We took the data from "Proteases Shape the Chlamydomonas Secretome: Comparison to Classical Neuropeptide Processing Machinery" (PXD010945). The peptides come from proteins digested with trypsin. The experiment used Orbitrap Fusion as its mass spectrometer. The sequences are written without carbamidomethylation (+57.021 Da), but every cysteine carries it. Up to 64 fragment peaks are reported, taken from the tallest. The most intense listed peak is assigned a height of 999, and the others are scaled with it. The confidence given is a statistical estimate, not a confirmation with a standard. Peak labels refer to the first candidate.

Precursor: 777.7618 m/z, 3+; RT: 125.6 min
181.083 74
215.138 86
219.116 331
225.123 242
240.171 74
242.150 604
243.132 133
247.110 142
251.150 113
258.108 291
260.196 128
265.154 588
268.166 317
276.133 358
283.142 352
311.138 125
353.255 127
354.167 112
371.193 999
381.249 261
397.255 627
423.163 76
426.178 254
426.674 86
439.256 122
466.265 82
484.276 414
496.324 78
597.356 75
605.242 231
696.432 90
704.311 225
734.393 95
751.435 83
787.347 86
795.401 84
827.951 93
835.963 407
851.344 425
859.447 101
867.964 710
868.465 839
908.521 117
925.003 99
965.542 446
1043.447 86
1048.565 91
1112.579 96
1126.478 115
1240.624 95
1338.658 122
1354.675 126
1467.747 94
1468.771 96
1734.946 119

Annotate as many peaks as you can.
y2 +LK = 260.196, y3 +H = 397.255, y4 +V = 496.324, y6 +SL = 696.432, y8 +PD = 908.521, y9 +G = 965.542, y10 +M(+15.99) = 1112.579, y11 +Q = 1240.624, y12 +N = 1354.675, y13 +L = 1467.747, y13^2+ = 734.393, y16^2+ +PGI = 867.964, b2 +IQ = 242.150, b3 +E = 371.193, b4 +L = 484.276, b5 +L = 597.356, b7 +PG = 751.435, y16-CH4SO^2+ = 835.963, y16-NH3^2+ = 859.447, b2-NH3 = 225.123, b3-NH3 = 354.167, b4-H2O = 466.265, int EL-CO = 215.138, int EL = 243.132, int HL = 251.150, int QE = 258.108, int LPG = 268.166, int LLPG = 381.249, y16^2+ isotope = 868.465

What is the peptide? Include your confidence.
1) IQELLPGILNQM(+15.99)GPDSLVHLK [almost certain, 99%]

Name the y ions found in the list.
y2, y3, y4, y6, y8, y9, y10, y11, y12, y13 and y16.

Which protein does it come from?
Nascent polypeptide-associated complex subunit beta (CHLRE_03g213537v5, A8JBX6), residues 93 to 113.